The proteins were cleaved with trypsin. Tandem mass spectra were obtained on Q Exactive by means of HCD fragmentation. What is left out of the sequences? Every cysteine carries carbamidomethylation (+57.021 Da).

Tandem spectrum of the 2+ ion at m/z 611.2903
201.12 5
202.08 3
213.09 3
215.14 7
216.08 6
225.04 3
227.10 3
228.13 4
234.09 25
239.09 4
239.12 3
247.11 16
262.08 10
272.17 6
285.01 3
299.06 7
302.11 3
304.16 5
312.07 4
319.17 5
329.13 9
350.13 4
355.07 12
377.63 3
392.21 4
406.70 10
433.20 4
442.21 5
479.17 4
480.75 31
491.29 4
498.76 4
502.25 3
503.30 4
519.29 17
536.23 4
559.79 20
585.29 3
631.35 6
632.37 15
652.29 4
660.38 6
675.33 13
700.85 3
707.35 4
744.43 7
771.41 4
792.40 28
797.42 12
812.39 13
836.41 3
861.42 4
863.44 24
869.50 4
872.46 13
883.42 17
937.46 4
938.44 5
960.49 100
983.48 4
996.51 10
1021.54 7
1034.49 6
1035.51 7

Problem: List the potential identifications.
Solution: CTPACISLGSR (prob. 99%)

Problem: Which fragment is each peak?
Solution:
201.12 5 internal IS
202.08 3 ?
213.09 3 ?
215.14 7 ?
216.08 6 ?
225.04 3 ?
227.10 3 ?
228.13 4 ?
234.09 25 a2+
239.09 4 ?
239.12 3 ?
247.11 16 ?
262.08 10 b2+
272.17 6 ?
285.01 3 ?
299.06 7 ?
302.11 3 ?
304.16 5 ?
312.07 4 ?
319.17 5 y3+
329.13 9 internal PAC
350.13 4 ?
355.07 12 ?
377.63 3 ?
392.21 4 ?
406.70 10 ?
433.20 4 ?
442.21 5 internal PACI
479.17 4 ?
480.75 31 y9++
491.29 4 ?
498.76 4 ?
502.25 3 ?
503.30 4 ?
519.29 17 y5+
536.23 4 ?
559.79 20 ?
585.29 3 ?
631.35 6 ?
632.37 15 y6+
652.29 4 ?
660.38 6 ?
675.33 13 ?
700.85 3 ?
707.35 4 ?
744.43 7 ?
771.41 4 ?
792.40 28 y7+
797.42 12 ?
812.39 13 ?
836.41 3 ?
861.42 4 ?
863.44 24 y8+
869.50 4 ?
872.46 13 ?
883.42 17 ?
937.46 4 ?
938.44 5 ?
960.49 100 y9+
983.48 4 ?
996.51 10 ?
1021.54 7 ?
1034.49 6 ?
1035.51 7 ?

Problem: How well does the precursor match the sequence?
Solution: The calculated m/z equals 611.2894; accordingly, the error equals +1.5 ppm.

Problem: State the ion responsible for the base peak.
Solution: m/z 960.49 corresponds to y9+, i.e. the last 9 residues (PACISLGSR), charge 1+.

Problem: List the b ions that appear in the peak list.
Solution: b2.